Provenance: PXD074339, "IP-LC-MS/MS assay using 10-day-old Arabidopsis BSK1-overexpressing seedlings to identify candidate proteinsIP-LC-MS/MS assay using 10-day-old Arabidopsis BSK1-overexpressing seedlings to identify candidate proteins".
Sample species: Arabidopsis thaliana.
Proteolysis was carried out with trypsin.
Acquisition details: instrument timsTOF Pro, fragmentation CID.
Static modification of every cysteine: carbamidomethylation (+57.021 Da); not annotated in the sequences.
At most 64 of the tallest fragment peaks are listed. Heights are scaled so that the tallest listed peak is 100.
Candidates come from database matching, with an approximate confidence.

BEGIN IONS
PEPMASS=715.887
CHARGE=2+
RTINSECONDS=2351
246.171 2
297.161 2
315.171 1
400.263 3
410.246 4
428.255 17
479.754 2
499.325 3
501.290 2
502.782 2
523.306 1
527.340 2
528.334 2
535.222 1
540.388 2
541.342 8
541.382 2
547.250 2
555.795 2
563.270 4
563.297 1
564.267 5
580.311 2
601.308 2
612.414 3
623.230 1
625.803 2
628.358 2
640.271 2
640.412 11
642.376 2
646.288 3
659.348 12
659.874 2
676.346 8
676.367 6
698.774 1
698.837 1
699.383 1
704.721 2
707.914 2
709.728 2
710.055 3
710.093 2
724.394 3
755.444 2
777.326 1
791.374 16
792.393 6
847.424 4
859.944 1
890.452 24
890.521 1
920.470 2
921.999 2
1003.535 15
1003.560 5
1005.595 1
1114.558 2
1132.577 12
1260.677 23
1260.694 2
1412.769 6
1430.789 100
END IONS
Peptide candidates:
#1 IGKEIVDLCLDR: secure, 99%
Modified residues: only the fixed ones; Intensity explained: 73%; Bond coverage: 8 of 11; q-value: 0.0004; Neutral mass: 1429.759 Da; Order not fixed by the main ion series: C9-R12
Matched peaks:
* 563.270 = y4
* 676.346 = y5
* 791.374 = y6
* 890.452 = y7
* 1003.535 = y8
* 1132.577 = y9
* 1260.677 = y10
* 659.348 = y11^2
* 428.255 = b4
* 541.342 = b5
* 640.412 = b6
* 755.444 = b7
* 1114.558 = y9-H2O
* 410.246 = b4-H2O
* 400.263 = a4
* 612.414 = a6
* 1430.789 = precursor
* 297.161 = GKE-H2O internal
* 315.171 = GKE internal